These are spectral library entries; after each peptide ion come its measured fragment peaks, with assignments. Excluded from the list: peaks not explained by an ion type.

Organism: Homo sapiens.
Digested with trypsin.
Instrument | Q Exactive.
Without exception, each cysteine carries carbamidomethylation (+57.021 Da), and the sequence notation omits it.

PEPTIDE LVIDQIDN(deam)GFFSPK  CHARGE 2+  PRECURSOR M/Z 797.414
120.081	2	Imm-F
129.102	2	y1-H2O
130.086	1	y1-NH3
147.113	3	y1
173.056	1	int N(deam)G
185.165	11	a2
201.124	2	int ID-CO
213.160	12	b2
229.119	3	int ID
242.151	1	int QI
244.093	4	int DQ
244.165	7	y2
326.244	1	b3
331.199	9	y3
357.178	10	int IDQ
456.245	3	int VIDQ
478.267	3	y4
682.357	40	y6
912.409	100	y8
1025.501	56	y9
1268.577	75	y11
Probability: 98%